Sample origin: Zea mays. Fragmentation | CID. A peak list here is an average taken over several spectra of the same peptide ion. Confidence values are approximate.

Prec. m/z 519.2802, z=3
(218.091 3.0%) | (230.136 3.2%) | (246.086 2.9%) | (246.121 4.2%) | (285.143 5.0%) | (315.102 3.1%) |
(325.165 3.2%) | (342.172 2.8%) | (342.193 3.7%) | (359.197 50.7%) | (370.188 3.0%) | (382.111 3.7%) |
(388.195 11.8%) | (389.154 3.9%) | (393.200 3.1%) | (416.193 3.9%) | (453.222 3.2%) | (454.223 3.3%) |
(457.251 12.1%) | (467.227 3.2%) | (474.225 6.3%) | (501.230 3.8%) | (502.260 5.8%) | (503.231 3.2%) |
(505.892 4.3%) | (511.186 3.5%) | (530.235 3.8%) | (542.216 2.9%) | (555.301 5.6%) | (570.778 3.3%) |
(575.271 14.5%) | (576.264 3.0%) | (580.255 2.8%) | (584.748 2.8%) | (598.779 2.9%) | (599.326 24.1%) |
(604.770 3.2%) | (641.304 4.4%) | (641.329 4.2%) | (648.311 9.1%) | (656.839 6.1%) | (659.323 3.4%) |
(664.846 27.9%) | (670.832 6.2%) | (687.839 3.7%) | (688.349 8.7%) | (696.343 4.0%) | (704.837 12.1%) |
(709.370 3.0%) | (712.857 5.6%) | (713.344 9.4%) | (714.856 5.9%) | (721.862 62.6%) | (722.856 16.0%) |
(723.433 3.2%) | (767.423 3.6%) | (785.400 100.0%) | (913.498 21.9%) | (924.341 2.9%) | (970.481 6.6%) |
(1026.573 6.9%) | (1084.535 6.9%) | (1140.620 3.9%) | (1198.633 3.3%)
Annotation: 785.400 -> y7, 721.862 -> y13(2+), 359.197 -> y3, 664.846 -> y12(2+), 599.326 -> b11(2+), 913.498 -> y8, 575.271 -> y5, 457.251 -> y8(2+), 388.195 -> a4, 713.344 -> y13-NH3(2+), 688.349 -> y6, 1026.573 -> y9, 474.225 -> y4, 712.857 -> y13-H2O(2+), 1140.620 -> y10, 416.193 -> b4, 530.235 -> b5, 393.200 -> y7(2+), 218.091 -> int NM-CO, 246.086 -> int NM, 342.172 -> y3-NH3
Peptide: INMGNIKPLTDPSR - very high
Modified residues: none | Formula: C66H114N20O21S | Calculated monoisotopic mass: 1554.8188 Da | Matched intensity: 67%